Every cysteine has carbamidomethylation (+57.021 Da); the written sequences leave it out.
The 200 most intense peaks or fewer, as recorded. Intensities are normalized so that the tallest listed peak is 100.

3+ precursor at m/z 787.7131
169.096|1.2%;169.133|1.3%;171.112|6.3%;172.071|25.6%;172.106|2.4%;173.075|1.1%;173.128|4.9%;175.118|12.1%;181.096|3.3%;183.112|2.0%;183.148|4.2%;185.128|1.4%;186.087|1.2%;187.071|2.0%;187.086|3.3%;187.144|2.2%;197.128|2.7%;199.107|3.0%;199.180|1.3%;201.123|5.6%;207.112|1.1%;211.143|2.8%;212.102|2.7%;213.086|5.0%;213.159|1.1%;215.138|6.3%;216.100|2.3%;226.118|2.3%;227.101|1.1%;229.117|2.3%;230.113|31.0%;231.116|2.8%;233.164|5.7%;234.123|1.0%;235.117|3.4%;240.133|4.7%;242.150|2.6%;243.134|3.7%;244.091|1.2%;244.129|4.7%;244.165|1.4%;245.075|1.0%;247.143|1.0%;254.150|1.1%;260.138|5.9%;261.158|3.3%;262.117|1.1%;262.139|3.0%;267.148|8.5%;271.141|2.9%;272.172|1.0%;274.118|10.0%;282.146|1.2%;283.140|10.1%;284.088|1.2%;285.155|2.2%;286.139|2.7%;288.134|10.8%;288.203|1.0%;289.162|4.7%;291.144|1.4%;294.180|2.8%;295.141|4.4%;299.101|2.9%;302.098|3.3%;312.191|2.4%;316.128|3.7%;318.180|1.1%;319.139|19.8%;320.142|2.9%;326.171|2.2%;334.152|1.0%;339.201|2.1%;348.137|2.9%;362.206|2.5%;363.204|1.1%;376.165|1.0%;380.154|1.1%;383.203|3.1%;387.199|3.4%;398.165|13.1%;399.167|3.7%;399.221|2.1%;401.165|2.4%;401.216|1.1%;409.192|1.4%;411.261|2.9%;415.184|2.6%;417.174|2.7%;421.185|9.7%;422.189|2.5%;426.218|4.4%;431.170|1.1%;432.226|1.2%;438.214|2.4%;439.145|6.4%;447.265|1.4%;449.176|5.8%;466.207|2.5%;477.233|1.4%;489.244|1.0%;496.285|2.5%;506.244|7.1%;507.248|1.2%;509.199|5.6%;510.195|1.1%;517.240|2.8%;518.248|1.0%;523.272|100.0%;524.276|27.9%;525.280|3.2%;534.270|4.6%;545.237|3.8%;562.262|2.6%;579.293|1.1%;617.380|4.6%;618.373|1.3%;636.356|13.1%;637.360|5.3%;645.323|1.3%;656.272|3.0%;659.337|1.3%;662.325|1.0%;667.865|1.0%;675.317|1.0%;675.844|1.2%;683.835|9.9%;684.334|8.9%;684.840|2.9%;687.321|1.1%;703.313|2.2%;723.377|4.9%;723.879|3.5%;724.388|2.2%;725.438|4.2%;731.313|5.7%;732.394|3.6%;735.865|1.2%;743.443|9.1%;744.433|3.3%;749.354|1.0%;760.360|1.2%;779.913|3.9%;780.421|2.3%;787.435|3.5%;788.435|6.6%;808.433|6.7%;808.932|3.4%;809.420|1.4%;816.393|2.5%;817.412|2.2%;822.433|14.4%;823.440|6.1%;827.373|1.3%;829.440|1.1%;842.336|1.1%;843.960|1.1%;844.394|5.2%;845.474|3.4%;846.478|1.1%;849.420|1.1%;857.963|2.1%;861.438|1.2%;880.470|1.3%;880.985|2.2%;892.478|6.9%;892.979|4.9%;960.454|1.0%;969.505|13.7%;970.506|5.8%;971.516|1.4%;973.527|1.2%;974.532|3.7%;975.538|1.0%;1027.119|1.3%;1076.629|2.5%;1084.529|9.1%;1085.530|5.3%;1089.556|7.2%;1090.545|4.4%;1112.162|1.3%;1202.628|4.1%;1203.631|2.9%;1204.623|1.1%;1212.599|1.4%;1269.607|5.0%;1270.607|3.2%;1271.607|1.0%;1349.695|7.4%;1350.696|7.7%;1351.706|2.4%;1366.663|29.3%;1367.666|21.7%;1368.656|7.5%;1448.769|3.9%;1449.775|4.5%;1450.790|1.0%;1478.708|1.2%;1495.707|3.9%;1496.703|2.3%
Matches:
1. GNFFLTWEPGQDFWIPHNR [firm, 99%]
Mods: none
Formula: C113H149N29O28
Calculated mass: 2360.1127 Da
Explained intensity: 57%
Cleavages seen: 15 of 18
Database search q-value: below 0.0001
Protein: Photosynthesis system II assembly factor Ycf48/Hcf136-like domain-containing protein (PTTT1_LOCUS40653, A0A8J9SFF9)
Position in protein: 263-281
Species: Phaeodactylum tricornutum
Observed mass: 2360.117 Da
Order not fixed by the main ion series: G1-N2, T6-W7, G10-Q11
What each peak is: 175.118 (y1), 289.162 (y2), 426.218 (y3), 523.272 (y4), 262.139 (y4^2+), 636.356 (y5), 822.433 (y6), 969.505 (y7), 1084.529 (y8), 1269.607 (y10), 1366.663 (y11), 683.835 (y11^2+), 1495.707 (y12), 172.071 (b2), 319.139 (b3), 466.207 (b4), 579.293 (b5), 409.192 (y3-17), 506.244 (y4-17), 675.317 (y11-17^2+), 449.176 (b4-17), 562.262 (b5-17), 662.325 (b6-18), 291.144 (a3), 438.214 (a4), 183.148 (internal IP-28), 186.087 (internal GQ), 187.144 (internal LT-28), 197.128 (internal LT-18), 199.107 (internal EP-28), 211.143 (internal IP), 215.138 (internal LT), 227.101 (internal EP), 233.164 (internal FL-28), 234.123 (internal NF-28), 235.117 (internal PH), 244.091 (internal QD), 260.138 (internal TW-28), 261.158 (internal FL), 262.117 (internal NF), 267.148 (internal FF-28), 283.140 (internal PGQ), 288.134 (internal TW), 295.141 (internal FF), 316.128 (internal WE), 334.152 (internal FW), 362.206 (internal FLT), 383.203 (internal LTW-18), 398.165 (internal PGQD), 399.167 (internal TWE-18), 401.216 (internal LTW), 417.174 (internal TWE), 545.237 (internal PGQDF), 731.313 (internal PGQDFW), 173.075 (b2 iso1), 320.142 (b3 iso1), 507.248 (y4-17 iso1), 524.276 (y4 iso1), 525.280 (y4 iso2), 637.360 (y5 iso1), 684.334 (y11^2+ iso1), 684.840 (y11^2+ iso2), 823.440 (y6 iso1), 970.506 (y7 iso1), 971.516 (y7 iso2), 1085.530 (y8 iso1), 1270.607 (y10 iso1), 1271.607 (y10 iso2), 1367.666 (y11 iso1), 1496.703 (y12 iso1)
Likely also present: VADDLSPTIVFIDEIDAVGSKR (3+, m/z 787.42): 171.112 (b2), 286.139 (b3), 401.165 (b4), 447.265 (y4), 732.394 (y7), 1089.556 (y10), 1202.628 (y11), 1349.695 (y12), 1448.769 (y13)

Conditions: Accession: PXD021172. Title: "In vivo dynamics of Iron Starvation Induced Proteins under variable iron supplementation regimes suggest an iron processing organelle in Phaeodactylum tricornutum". Source organism: Phaeodactylum tricornutum. Conditions of this sample: material: cells. The sample was digested using trypsin. Note that the instrument was Q Exactive Plus.